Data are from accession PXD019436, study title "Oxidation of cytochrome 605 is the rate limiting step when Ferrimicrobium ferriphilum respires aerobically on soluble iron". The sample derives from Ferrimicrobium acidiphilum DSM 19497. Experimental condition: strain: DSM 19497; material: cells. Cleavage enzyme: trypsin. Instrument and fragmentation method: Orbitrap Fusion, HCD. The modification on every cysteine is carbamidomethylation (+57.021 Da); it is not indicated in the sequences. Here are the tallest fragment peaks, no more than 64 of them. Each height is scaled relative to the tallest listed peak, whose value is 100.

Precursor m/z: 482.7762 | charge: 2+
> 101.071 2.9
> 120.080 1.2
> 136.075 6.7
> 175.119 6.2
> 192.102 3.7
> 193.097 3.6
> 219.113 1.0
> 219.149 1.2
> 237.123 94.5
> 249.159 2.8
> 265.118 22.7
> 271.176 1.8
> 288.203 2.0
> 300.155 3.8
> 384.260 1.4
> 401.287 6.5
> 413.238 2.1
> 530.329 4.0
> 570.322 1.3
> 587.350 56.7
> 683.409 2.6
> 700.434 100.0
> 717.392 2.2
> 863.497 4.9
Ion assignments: 136.075 [Imm-Y] | 175.119 [y1] | 237.123 [a2] | 265.118 [b2] | 271.176 [y2-NH3] | 288.203 [y2] | 300.155 [int(LGE)] | 384.260 [y3-NH3] | 401.287 [y3] | 413.238 [int(LGEL)] | 530.329 [y4] | 570.322 [y5-NH3] | 587.350 [y5] | 683.409 [y6-NH3] | 700.434 [y6] | 863.497 [y7]
What it could be:
* TYLGELLR (99%)
Mods: none
Formula: C44H73N11O13
Calculated monoisotopic mass: 963.5389 Da
Intensity explained: 94%
Bond coverage: 7 of 7
Precursor neutral mass: 963.538 Da
Stretches of unproven order: none